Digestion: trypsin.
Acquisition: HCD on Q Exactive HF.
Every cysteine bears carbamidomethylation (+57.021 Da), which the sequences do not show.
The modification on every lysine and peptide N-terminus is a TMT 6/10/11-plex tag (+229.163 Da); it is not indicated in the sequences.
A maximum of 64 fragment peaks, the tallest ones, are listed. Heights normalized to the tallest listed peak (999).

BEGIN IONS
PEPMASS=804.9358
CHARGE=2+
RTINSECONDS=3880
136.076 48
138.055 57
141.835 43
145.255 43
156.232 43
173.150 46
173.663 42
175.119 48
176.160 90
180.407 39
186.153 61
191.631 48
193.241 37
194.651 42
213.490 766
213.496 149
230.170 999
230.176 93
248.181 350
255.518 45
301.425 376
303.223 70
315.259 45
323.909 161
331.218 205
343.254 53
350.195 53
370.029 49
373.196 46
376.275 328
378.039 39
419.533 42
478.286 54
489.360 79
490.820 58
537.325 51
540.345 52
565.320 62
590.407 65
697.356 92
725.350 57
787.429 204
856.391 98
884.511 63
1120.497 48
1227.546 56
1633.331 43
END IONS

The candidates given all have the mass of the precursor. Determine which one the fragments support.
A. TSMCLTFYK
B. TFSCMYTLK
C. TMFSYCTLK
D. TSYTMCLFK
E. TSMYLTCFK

The peptide is TFSCMYTLK (B). Matched b and y ions stand at 2 for A, 10 for B, 5 for C, 2 for D and 2 for E.

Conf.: 99%
Peak assignments: {"imm Y": 136.076, "cleaved tag": 230.170, "a1+": 303.223, "b1+": 331.218, "y1+": 376.275, "b2+": 478.286, "y2+": 489.360, "a3+": 537.325, "b3+": 565.320, "y3+": 590.407, "a4+": 697.356, "b4+": 725.350, "b5+": 856.391, "y5+": 884.511, "b7+": 1120.497}